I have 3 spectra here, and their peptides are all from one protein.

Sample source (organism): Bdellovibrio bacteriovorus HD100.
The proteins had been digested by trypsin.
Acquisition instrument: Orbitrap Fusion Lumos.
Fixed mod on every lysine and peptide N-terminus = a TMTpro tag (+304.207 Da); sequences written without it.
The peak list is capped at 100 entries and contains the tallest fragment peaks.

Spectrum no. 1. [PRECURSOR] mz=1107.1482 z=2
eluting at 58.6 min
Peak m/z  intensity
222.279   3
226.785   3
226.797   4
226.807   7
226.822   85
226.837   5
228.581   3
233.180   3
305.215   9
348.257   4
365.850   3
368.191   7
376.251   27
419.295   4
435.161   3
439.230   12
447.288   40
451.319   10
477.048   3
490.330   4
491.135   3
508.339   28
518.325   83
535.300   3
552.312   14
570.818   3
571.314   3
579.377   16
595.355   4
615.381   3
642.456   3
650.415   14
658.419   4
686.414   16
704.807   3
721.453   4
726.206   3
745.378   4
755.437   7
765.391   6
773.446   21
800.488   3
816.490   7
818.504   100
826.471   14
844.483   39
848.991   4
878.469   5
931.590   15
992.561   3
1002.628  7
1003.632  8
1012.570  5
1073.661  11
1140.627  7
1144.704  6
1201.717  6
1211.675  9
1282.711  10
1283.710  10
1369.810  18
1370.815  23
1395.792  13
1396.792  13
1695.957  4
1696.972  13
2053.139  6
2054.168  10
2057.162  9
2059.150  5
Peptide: AAAPASAPAGAAALPAAAGK (confident)
Ion assignments: {"tag ion": 305.215, "a1+": 348.257, "int(PAGAA)": 368.191, "b1+": 376.251, "a2+": 419.295, "int(PAGAAA)": 439.230, "b2+": 447.288, "y1+": 451.319, "a3+": 490.330, "y2+": 508.339, "b3+": 518.325, "y3+": 579.377, "b4+": 615.381, "y4+": 650.415, "a5+": 658.419, "b5+": 686.414, "y5+": 721.453, "b6-H2O+": 755.437, "b6+": 773.446, "a7+": 816.490, "y6+": 818.504, "b7-H2O+": 826.471, "b7+": 844.483, "y7+": 931.590, "y8+": 1002.628, "y8+ M+1": 1003.632, "b9+": 1012.570, "y9+": 1073.661, "b11+": 1140.627, "y10+": 1144.704, "y11+": 1201.717, "b12+": 1211.675, "b13+": 1282.711, "b13+ M+1": 1283.710, "y13+": 1369.810, "y13+ M+1": 1370.815, "b14+": 1395.792, "b14+ M+1": 1396.792, "y17+": 1695.957}

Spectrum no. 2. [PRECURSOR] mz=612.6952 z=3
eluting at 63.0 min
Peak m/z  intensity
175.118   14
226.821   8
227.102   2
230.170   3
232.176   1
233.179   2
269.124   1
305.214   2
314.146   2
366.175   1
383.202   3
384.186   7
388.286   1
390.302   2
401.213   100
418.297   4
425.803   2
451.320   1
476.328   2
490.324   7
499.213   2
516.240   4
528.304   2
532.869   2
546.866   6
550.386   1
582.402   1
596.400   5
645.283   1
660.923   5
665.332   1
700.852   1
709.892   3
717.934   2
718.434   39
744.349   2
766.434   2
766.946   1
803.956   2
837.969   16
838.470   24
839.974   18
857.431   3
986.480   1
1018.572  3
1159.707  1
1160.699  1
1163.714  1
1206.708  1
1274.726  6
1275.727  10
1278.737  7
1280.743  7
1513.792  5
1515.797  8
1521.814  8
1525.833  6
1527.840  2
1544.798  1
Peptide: IKELVEDPER (confident)
Ion assignments: {"y1+": 175.118, "int(PE)": 227.102, "tag ion": 305.214, "y3-H2O+": 383.202, "y3-NH3+": 384.186, "a1+": 390.302, "y3+": 401.213, "b1+": 418.297, "b2++": 425.803, "b3++": 490.324, "y4-NH3+": 499.213, "y4+": 516.240, "b4++": 546.866, "b5++": 596.400, "y5+": 645.283, "b6++": 660.923, "y9++": 709.892, "b7++": 718.434, "y6+": 744.349, "y7+": 857.431, "y8+": 986.480}

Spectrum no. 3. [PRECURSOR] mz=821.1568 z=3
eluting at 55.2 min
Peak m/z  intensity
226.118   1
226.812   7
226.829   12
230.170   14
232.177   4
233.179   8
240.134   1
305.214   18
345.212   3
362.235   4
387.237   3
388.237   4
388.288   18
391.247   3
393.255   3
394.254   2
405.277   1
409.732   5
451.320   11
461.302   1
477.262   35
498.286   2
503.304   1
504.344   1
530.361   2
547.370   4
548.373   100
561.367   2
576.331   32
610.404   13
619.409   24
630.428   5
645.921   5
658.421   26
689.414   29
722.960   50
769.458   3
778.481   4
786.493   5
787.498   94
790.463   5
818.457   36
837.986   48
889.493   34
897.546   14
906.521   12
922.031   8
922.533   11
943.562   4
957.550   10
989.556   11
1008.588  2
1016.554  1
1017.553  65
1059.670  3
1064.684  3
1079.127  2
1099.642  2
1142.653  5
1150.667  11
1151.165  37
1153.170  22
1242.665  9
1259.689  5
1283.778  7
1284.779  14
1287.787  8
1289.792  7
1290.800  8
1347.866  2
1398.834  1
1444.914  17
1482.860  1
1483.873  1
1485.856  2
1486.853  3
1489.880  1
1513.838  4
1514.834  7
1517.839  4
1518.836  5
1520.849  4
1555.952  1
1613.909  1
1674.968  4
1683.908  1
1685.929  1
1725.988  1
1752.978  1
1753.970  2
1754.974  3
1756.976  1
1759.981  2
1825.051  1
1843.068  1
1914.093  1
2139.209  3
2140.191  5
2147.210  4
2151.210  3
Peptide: GDVLEAQPGAKPAAPK (confident)
Ion assignments: {"int(QP)": 226.118, "int(PAA)": 240.134, "tag ion": 305.214, "b1+": 362.235, "y5++": 394.254, "y1+": 451.320, "b2+": 477.262, "int(AK)": 504.344, "y2-H2O+": 530.361, "y2+": 548.373, "int(GAK)": 561.367, "b3+": 576.331, "y6++": 610.404, "y3+": 619.409, "y7++": 645.921, "int(PGAK)": 658.421, "b4+": 689.414, "y9++": 722.960, "y10-NH3++": 778.481, "y5+": 787.498, "a5+": 790.463, "b5+": 818.457, "b11++": 837.986, "b6+": 889.493, "b13++": 922.031, "b13++ M+1": 922.533, "y13++": 943.562, "b14++": 957.550, "a7+": 989.556, "b7+": 1017.553, "b10+": 1242.665, "y8+": 1347.866, "y9+": 1444.914, "y10-NH3+": 1555.952, "b11+": 1674.968, "b13-H2O+": 1825.051, "b13+": 1843.068, "b14+": 1914.093}

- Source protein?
  Dihydrolipoyllysine-residue succinyltransferase component of 2-oxoglutarate dehydrogenase complex (sucB, Q6MJP1).

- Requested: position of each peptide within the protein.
  AAAPASAPAGAAALPAAAGK (97-116), GDVLEAQPGAKPAAPK (152-167), IKELVEDPER (405-414).

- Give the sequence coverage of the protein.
  Covered residues: 46/419 (11%).